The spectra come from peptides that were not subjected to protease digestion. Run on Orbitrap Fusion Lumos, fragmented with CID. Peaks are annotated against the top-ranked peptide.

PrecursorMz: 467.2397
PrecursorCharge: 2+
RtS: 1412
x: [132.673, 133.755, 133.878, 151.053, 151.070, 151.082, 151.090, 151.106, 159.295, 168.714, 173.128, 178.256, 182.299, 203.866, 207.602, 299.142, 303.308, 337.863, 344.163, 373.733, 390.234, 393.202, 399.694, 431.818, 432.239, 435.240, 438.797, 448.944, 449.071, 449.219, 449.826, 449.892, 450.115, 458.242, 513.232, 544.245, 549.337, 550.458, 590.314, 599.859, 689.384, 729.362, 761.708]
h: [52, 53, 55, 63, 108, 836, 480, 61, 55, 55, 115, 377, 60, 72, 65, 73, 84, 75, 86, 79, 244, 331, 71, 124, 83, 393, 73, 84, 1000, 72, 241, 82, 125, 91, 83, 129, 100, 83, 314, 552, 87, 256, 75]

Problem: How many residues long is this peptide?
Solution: The peptide has 9 residues.

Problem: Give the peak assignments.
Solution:
m/z 390.234: y4
m/z 590.314: y6
m/z 689.384: y7
m/z 344.163: b3
m/z 544.245: b5
m/z 729.362: b7
m/z 399.694: b8-H2O++
m/z 435.240: prec-CH4SO++

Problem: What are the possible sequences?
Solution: M(+15.99)PVAEGKSV
Confidence: 99%

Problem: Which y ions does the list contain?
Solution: y4, y6 and y7.

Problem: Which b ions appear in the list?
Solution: b3, b5 and b7.

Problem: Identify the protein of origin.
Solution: Mediator of RNA polymerase II transcription subunit 20 (MED20, Q9H944), residues 9 to 17.